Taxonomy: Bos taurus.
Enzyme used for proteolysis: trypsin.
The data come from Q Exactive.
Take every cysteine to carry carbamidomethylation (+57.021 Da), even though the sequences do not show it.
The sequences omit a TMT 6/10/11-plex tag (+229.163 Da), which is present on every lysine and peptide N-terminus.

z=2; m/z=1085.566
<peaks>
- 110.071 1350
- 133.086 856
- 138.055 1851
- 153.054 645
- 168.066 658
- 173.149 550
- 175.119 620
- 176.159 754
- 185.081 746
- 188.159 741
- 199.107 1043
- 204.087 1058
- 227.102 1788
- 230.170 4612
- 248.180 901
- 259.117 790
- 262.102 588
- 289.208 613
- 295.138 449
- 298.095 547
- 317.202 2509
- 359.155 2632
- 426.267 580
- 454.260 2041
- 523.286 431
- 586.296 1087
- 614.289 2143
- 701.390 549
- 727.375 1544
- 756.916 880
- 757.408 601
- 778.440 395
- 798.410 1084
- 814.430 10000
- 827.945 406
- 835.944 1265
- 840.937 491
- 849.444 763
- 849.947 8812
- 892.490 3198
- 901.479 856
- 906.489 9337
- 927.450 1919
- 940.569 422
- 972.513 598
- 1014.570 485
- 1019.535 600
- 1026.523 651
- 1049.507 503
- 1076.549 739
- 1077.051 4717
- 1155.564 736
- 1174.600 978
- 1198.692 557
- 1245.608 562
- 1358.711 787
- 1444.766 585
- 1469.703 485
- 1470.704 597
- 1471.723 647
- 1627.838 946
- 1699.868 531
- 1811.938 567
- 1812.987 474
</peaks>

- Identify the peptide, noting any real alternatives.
    SHCIAEVEKDAIPEN: firm, 99%

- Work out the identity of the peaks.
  {"y2 +EN": 262.102, "y3 +P": 359.155, "b1 +S": 317.202, "b2 +H": 454.260, "b3 +C": 614.289, "b4 +I": 727.375, "b5 +A": 798.410, "b6 +E": 927.450, "b7 +V": 1026.523, "b8 +E": 1155.564, "b9++ +K": 756.916, "b10 +D": 1627.838, "b10++": 814.430, "b11++ +A": 849.947, "b12++ +I": 906.489, "b14++ +PE": 1019.535, "b11-H2O++": 840.937, "a1": 289.208, "a2": 426.267, "a3": 586.296, "precursor-H2O++": 1076.549, "precursor-NH3++": 1077.051, "internal PE-CO": 199.107, "internal PE": 227.102, "internal HC": 298.095, "H immonium": 110.071, "cleaved tag": 230.170}

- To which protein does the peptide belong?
  Albumin (ALB, P02769), residues 310 to 324.

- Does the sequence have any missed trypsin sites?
  Cleavage was missed after K9, for a total of 1.